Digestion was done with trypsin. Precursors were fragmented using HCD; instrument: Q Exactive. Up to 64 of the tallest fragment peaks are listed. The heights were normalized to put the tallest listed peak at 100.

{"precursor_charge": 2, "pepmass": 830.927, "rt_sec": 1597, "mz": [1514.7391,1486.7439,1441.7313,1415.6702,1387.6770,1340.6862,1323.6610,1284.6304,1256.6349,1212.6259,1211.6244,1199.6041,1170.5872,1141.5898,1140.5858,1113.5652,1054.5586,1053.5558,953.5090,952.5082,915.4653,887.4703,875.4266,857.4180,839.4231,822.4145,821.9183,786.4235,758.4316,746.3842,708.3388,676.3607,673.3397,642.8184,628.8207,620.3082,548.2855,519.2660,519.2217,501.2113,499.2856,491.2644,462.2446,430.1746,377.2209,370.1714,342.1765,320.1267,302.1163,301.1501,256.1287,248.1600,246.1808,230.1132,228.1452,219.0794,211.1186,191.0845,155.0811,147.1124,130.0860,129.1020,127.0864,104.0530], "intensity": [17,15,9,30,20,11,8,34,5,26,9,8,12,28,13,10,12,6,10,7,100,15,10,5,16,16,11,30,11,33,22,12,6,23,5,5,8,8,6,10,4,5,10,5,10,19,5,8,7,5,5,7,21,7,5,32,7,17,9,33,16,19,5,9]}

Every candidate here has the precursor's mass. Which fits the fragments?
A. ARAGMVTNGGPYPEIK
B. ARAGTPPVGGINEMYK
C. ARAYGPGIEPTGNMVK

C
Matched b and y ions per candidate: 3 for A, 3 for B and 21 for C.

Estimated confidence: high, 99%
Labelled peaks:
104.0530  Imm-M
127.0864  internal GP-CO
129.1020  y1-H2O
130.0860  y1-NH3
147.1124  y1
155.0811  internal GP
211.1186  b2-NH3
228.1452  b2
246.1808  y2
256.1287  internal PTG
370.1714  internal PTGN
377.2209  y3
462.2446  b4
491.2644  y4
501.2113  internal PTGNM
519.2660  b5
548.2855  y5
642.8184  b13 2+
673.3397  b7
708.3388  b14 2+
746.3842  y7
758.4316  a8
786.4235  b8
821.9183  parent-H2O 2+
822.4145  parent-NH3 2+
857.4180  y8-H2O
875.4266  y8
887.4703  a9
915.4653  b9
1113.5652  b11
1170.5872  b12
1199.6041  y12
1256.6349  a13
1284.6304  b13
1387.6770  a14
1415.6702  b14
1486.7439  a15
1514.7391  b15
Likely co-fragmented peptide: M(+15.99)ATQASTLYSNNITK [z=2] - b2 219.0794, y2 248.1600, b3 320.1267, b5 519.2217, y6 676.3607, y7 839.4231, y8 952.5082, y9 1053.5558, y10 1140.5858, y11 1211.6244